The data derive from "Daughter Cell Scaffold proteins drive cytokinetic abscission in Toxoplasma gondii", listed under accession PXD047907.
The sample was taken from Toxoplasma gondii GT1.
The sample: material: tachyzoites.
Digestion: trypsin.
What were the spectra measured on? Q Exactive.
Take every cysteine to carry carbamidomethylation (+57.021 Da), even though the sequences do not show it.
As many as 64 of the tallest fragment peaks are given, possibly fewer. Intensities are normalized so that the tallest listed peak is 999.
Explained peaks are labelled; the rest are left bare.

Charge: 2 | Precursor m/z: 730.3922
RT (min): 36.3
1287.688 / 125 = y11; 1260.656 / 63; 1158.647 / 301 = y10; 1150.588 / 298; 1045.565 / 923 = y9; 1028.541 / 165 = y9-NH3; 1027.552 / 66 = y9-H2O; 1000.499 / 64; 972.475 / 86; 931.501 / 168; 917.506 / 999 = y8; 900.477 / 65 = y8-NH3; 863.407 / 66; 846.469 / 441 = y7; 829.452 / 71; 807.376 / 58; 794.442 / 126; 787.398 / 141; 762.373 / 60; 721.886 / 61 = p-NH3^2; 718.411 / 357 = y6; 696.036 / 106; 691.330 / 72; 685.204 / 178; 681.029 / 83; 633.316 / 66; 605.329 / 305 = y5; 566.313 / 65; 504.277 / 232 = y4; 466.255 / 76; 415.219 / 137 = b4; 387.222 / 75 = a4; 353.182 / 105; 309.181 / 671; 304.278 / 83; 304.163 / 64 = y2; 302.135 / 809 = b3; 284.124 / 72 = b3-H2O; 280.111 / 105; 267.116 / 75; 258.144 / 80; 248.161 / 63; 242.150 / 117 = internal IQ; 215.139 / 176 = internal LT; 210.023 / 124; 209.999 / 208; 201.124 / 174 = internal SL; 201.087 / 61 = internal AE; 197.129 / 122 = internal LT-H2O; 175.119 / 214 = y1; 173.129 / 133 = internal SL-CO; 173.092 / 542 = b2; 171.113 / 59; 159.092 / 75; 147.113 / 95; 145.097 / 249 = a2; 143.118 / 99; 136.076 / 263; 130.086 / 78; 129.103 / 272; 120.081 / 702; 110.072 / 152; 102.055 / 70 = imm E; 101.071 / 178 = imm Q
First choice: TAEIQAQLTSLER
Est. probability: 99%
Chemical formula: C61H106N18O23 | Error: +1.4 ppm | Cleavages seen: 10 of 12 | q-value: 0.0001 | Neutral mass: 1458.770 Da